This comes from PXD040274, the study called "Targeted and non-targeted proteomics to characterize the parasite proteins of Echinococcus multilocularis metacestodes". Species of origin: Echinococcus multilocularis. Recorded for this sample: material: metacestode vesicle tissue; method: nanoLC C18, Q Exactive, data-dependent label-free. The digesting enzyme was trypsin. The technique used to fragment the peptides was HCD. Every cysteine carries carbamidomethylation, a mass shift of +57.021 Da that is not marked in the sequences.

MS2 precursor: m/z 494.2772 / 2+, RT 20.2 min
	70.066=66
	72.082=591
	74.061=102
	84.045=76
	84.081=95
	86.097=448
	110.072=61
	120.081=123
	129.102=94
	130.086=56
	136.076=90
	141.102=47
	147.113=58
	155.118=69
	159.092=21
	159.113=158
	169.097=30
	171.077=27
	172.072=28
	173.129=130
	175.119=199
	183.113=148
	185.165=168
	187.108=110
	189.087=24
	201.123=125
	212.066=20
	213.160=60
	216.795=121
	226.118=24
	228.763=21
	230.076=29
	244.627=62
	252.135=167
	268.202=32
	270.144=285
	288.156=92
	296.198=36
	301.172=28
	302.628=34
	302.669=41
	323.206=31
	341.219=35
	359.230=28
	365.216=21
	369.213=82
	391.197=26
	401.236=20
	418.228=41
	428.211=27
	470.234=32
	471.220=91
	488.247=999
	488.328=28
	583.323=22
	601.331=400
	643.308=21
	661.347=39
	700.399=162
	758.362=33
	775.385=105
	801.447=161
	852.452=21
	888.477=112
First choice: VSTVIPSER
Chance of being right: 99%
Mods: none
Formula: C42H74N12O15
Monoisotopic mass: 986.5397 Da
Error: +0.2 ppm
Intensity explained: 75%
Cleavages seen: 7 of 8
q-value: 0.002
Protein: Citrate lyase subunit beta protein (A0A068Y3V7)
Cleavage: one end was not made by the enzyme
Residues whose order the peaks leave open: S7-E8
Peak identities: 70.066 [imm P] | 72.082 [imm V] | 74.061 [imm T] | 84.045 [imm E-H2O] | 86.097 [imm L/I] | 159.113 [a2] | 169.097 [b2-H2O] | 171.077 [internal ST-H2O] | 173.129 [internal TV-CO] | 175.119 [y1] | 183.113 [internal TV-H2O] | 185.165 [internal VI-CO] | 187.108 [b2] | 189.087 [internal ST] | 201.123 [internal TV] | 213.160 [internal VI] | 244.627 [y4++] | 270.144 [b3-H2O] | 288.156 [b3] | 301.172 [y5++] | 369.213 [b4-H2O] | 391.197 [y3] | 470.234 [y4-H2O] | 471.220 [y4-NH3] | 488.247 [y4] | 583.323 [y5-H2O] | 601.331 [y5] | 700.399 [y6] | 801.447 [y7] | 888.477 [y8]